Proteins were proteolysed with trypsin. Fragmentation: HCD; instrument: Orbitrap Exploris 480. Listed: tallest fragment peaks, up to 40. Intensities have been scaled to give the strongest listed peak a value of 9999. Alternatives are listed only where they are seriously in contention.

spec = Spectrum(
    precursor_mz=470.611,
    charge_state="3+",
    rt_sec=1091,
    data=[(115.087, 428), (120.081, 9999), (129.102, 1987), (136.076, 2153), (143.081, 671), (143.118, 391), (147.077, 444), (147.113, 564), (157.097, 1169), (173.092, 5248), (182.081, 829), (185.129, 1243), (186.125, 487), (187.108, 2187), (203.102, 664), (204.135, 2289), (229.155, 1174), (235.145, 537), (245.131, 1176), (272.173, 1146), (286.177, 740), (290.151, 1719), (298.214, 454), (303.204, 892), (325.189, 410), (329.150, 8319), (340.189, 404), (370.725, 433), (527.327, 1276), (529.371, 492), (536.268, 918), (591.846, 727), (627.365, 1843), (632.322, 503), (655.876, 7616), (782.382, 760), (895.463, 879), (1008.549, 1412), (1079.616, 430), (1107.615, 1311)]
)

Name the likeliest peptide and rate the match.
VGAEVRPGDILVGK
Probability: 0.99

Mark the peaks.
655.876	y13++
204.135	y2
187.108	y2-NH3
129.102	a2
627.365	y12++
1107.615	b11
527.327	y10++
157.097	b2
303.204	y3
286.177	y3-NH3
591.846	y11++
147.113	y1
529.371	y5
186.125	y2-H2O
1079.616	a11

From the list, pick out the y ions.
y1, y2, y3, y5, y10, y11, y12 and y13.

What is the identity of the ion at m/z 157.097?
m/z 157.097 is identified as b2, representing the first 2 residues (VG), charge 1+.